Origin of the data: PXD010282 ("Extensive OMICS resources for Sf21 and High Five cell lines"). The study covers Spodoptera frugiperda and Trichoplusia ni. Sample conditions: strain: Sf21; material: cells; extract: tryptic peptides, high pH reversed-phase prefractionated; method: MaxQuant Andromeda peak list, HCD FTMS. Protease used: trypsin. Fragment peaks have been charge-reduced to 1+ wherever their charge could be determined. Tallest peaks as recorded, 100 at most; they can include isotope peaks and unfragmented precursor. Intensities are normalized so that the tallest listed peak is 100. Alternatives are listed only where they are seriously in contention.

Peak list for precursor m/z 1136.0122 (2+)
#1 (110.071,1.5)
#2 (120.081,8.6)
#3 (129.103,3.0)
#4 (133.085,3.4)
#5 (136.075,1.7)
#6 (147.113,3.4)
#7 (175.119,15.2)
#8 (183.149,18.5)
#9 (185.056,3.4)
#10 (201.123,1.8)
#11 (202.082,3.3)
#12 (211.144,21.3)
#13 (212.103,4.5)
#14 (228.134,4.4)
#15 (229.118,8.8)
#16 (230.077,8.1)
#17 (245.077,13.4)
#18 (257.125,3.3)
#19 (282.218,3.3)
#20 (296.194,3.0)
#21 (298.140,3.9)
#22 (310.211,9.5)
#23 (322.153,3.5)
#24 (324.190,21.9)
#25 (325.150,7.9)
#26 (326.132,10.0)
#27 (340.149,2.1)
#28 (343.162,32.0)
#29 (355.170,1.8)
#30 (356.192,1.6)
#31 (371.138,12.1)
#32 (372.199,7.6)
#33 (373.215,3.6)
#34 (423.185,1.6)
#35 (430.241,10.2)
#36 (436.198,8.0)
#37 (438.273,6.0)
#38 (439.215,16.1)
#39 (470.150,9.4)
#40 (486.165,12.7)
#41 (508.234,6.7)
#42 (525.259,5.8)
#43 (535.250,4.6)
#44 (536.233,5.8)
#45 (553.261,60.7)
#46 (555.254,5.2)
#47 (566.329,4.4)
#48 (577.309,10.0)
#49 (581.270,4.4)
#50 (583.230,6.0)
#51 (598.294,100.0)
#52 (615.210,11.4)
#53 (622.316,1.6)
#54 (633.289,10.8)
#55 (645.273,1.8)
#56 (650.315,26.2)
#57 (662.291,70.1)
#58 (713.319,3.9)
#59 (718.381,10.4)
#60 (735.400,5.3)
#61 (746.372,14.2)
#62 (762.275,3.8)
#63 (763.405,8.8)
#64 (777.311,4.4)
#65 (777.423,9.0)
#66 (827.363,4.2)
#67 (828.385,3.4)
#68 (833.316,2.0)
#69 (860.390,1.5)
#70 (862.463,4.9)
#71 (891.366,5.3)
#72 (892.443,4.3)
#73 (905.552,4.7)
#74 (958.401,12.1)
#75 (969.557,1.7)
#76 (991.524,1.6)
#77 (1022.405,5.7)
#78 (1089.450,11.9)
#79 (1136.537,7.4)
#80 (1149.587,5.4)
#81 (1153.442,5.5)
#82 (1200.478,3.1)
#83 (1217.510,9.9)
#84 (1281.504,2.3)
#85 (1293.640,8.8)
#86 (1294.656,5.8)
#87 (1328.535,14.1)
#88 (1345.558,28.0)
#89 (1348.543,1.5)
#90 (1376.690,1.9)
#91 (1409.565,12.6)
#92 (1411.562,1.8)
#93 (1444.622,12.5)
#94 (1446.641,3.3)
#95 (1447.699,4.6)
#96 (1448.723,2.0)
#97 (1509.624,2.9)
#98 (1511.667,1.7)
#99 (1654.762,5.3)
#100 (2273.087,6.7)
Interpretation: [Gln->pyro-Glu]-QVLDNPLVQQMMNDPENM[Oxidation]R
ID confidence: 99%
Modifications: cyclisation to pyroglutamate on the N-terminus and oxidation on M18
Precursor error: -1.4 ppm
Intensity explained: 62%
Backbone bonds with an ion: 15 of 18
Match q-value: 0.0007
Neutral mass: 2270.010 Da
What each peak is:
y1	175.119
y2	322.153
y3	436.198
y5	662.291
y6	777.311
y7	891.366
y8	1022.405
y9	1153.442
y10	1281.504
y11	1409.565
b3	324.190
b4	439.215
b5	553.261
b6	650.315
b7	763.405
b8	862.463
y3-CH4SO	372.199
y5-CH4SO	598.294
y5-NH3	645.273
y6-CH4SO	713.319
y7-CH4SO	827.363
y8-CH4SO	958.401
y9-CH4SO	1089.450
y10-CH4SO	1217.510
y11-CH4SO	1345.558
y12-CH4SO	1444.622
y14-CH4SO	1654.762
b5-H2O	535.250
b5-NH3	536.233
b6-NH3	633.289
b7-NH3	746.372
a3	296.194
a6	622.316
a7	735.400
internal PLV	310.211
internal LDN	343.162
internal VQQ	356.192
internal PLVQ	438.273
internal PLVQQ	566.329